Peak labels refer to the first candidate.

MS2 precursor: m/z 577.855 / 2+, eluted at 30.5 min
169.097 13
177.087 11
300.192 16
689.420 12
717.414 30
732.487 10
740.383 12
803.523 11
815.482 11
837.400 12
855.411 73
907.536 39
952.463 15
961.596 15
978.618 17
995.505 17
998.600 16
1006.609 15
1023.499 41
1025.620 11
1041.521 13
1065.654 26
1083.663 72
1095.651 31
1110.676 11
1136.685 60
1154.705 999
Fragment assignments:
* 1154.705 = precursor
* 1065.654 = b10
* 978.618 = b9
* 998.600 = y10
* 961.596 = b9-NH3
* 177.087 = y2
* 803.523 = b7-NH3
* 732.487 = b6-NH3
Top candidate: RPRLIIAGTSA [fairly high]
Mods: none
Elemental formula: C50H91N17O14
Backbone bonds with an ion: 3 of 10
Protein match: Serine hydroxymethyltransferase, mitochondrial (SHMT2, P34897)
Protein positions: 217-227
Organism: Homo sapiens
Further peaks fit a co-eluting peptide: GPWRDKDPAL, charge 2, m/z 577.80; its peaks: y3 300.192, b6 740.383, b7 855.411, b8 952.463, b9 1023.499

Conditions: The sample was prepared from Homo sapiens. Sample details: strain: C1R.B*07:02; material: B-lymphoblastoid cells; genotype: transfected with HLA-B*07:02; treatment: uninfected; extract: HLA class I peptides immunopurified with W6/32 antibody; fraction: pool 5. No protease digestion was performed before the peptides were measured. These spectra were measured on Q Exactive.